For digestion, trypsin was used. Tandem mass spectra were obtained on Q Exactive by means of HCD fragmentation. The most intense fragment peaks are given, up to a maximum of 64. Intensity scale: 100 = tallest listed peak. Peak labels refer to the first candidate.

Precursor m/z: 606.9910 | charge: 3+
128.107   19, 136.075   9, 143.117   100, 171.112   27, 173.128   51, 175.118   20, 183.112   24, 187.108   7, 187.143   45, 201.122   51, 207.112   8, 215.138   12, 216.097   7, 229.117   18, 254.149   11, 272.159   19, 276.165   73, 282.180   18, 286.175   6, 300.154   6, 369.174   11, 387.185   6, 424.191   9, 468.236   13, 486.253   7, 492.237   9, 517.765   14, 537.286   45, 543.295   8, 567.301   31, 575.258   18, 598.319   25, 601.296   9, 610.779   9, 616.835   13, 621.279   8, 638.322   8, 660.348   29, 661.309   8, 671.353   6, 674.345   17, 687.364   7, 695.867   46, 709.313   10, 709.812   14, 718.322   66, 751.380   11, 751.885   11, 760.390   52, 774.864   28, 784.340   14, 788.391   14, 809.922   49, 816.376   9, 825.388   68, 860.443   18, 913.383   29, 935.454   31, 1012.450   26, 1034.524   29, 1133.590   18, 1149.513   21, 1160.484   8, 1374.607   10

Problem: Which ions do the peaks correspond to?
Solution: a2 = 173.128; y1 = 175.118; b2-H2O = 183.112; internal SV = 187.108; b2 = 201.122; internal VE = 229.117; b3-H2O = 282.180; internal SVV = 286.175; internal VEA = 300.154; internal VEAS = 387.185; y7^2 = 468.236; y8^2 = 517.765; y4 = 537.286; y9^2 = 567.301; y10^2 = 616.835; y11^2 = 660.348; y5 = 674.345; y12^2 = 695.867; y13-H2O^2 = 751.380; y13-H2O^2 13C = 751.885; y13^2 = 760.390; y6 = 788.391; y14^2 = 809.922; y15^2 = 860.443; y7 = 935.454; y8 = 1034.524; y9 = 1133.590

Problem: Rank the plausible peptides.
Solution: VTVEASVVVFNHPQHR
Assignment confidence: high
Other contenders: none
Likely co-fragmented peptide: GITINTAHVEYETDTR [z=3] - b2 = 171.112; b3 = 272.159; y2 = 276.165; y4 = 492.237; y5 = 621.279; y6 = 784.340; y7 = 913.383; y8 = 1012.450; y9 = 1149.513